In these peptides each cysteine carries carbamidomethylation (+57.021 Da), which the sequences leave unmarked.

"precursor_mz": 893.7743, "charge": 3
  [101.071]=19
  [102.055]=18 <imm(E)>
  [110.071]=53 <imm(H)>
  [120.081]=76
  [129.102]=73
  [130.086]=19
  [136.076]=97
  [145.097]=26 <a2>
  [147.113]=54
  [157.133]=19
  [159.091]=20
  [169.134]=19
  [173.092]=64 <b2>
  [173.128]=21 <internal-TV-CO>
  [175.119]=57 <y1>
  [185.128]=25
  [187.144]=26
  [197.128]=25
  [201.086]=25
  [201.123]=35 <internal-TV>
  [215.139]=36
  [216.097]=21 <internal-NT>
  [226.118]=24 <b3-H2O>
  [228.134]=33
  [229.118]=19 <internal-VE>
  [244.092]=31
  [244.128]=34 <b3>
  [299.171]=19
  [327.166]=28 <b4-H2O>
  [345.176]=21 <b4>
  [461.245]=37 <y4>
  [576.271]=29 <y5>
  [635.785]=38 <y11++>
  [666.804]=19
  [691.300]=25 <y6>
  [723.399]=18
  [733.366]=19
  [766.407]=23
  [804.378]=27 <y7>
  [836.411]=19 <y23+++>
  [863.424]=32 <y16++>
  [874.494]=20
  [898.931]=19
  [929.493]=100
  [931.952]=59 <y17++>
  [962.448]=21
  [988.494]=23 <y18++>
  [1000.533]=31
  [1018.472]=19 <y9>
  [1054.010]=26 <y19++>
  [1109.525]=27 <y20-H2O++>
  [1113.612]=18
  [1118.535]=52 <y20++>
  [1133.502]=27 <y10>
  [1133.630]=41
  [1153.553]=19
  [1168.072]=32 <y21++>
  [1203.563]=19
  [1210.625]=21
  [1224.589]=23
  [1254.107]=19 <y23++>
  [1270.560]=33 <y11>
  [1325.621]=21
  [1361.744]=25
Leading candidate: TAATVEMIHAASLLHDDVIDDANTR (confidence 99%)
Modified residues: none
Elemental formula: C112H183N33O41S
Monoisotopic mass: 2678.2970 Da
Precursor mass error: +1.5 ppm
Explained intensity: 47%
Measured neutral mass: 2678.301 Da
Order not shown by the fragments: T1-A2, A10-L14, D17-V18, A22-T24

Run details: Protease: trypsin.